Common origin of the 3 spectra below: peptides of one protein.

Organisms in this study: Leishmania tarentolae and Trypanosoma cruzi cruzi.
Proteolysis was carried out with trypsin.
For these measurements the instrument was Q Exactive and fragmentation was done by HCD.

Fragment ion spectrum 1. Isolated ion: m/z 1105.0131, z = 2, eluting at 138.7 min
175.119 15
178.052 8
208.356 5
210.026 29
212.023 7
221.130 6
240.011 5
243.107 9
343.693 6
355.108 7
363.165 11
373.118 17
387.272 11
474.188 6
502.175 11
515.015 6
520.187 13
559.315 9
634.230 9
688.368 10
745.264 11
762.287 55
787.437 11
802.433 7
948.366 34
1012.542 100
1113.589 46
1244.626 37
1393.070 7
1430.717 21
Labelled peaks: 175.119 = y1 +R, 387.272 = y3 +VL, 559.315 = y5 +GD, 688.368 = y6 +E, 787.437 = y7 +V, 1012.542 = y10 +PGA, 1113.589 = y11 +T, 1244.626 = y12 +M, 1430.717 = y13 +W, 373.118 = b3-NH3, 520.187 = b4-NH3, 634.230 = b5-NH3, 762.287 = b6-NH3, 948.366 = b7-NH3, 243.107 = int(NQ), 363.165 = int(TFN)
Top hit: QC(cam)TFNQWMTPGAVEGDVLR - near certain, 99%

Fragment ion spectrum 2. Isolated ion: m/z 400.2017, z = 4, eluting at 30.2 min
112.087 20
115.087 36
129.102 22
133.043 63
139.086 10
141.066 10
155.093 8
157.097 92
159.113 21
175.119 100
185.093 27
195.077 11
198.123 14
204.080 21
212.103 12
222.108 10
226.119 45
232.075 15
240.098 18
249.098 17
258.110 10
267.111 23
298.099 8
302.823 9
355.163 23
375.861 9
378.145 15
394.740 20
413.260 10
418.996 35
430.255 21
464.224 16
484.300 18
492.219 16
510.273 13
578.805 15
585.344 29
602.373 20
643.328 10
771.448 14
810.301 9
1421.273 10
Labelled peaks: 175.119 = y1 +R, 602.373 = y5, 394.740 = y7++ +SV, 430.255 = y8++ +A, 510.273 = y9++ +C(cam), 578.805 = y10++ +H, 643.328 = y11++ +E, 185.093 = b2 +SP, 413.260 = y3-NH3, 484.300 = y4-NH3, 585.344 = y5-NH3, 771.448 = y7-NH3, 157.097 = a2, 198.123 = int(PQ-CO), 204.080 = int(C(cam)A-CO), 226.119 = int(PQ), 232.075 = int(C(cam)A), 240.098 = int(QE-H2O), 249.098 = int(EH-H2O), 258.110 = int(QE), 267.111 = int(EH), 298.099 = int(HC(cam)), 355.163 = int(PQE), 492.219 = int(PQEH), 112.087 = imm. R-NH3, 133.043 = imm. C(cam)
Top hit: SPQEHC(cam)ASVTAVRR - near certain, 99%

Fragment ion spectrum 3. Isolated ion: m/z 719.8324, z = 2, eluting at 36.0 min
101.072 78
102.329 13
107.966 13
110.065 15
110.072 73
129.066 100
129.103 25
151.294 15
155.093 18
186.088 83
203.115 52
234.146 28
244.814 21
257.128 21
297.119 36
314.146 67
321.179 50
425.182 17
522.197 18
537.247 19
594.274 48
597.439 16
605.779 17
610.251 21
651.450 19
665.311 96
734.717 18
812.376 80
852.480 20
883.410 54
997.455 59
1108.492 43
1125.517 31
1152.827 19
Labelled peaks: 234.146 = y2 +SK, 321.179 = y3 +S, 537.247 = y5 +SE, 594.274 = y6 +G, 665.311 = y7 +A, 812.376 = y8 +F, 883.410 = y9 +A, 997.455 = y10 +N, 1125.517 = y11 +Q, 129.066 = b2 +GA, 186.088 = b3 +G, 314.146 = b4 +Q, 129.103 = y1-H2O, 1108.492 = y11-NH3, 297.119 = b4-NH3, 425.182 = b5-NH3, 610.251 = b7-NH3, 101.072 = a2
Top hit: GAGQQNAFAGSESSK - near certain, 99%

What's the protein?
Uncharacterized protein (LtaPh_1604200, A0A640KEA1, Leishmania tarentolae).

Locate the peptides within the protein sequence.
SPQEHCASVTAVRR (58-71), GAGQQNAFAGSESSK (382-396), QCTFNQWMTPGAVEGDVLR (609-627).

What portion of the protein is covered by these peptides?
The coverage comes to 48 of 821 residues, or 6%.